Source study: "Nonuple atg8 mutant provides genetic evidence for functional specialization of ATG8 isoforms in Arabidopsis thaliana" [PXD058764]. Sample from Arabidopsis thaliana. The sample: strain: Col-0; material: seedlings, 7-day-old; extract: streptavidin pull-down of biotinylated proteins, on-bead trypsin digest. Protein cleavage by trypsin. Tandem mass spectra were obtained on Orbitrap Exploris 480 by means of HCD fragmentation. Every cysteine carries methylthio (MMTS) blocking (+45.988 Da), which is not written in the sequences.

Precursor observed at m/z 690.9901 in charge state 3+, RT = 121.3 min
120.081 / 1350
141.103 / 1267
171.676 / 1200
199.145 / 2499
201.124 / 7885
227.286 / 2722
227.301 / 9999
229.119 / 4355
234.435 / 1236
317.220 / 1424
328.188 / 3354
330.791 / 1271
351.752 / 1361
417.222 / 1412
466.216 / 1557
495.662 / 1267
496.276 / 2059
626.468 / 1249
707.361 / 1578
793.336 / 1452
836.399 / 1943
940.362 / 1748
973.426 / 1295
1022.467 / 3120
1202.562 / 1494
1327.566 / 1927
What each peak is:
317.220: y3
466.216: y4
707.361: y6
836.399: y7
1022.467: y9
1327.566: y12
229.119: b2
328.188: b3
496.276: b5-H2O
201.124: a2
199.145: int VV
Putative peptide: DIVVSVMSSMGEEQICAVK, 0.90
Modified residues: only the fixed ones; Monoisotopic mass: 2069.9506 Da; Intensity explained: 51%; Bonds covered: 8 of 18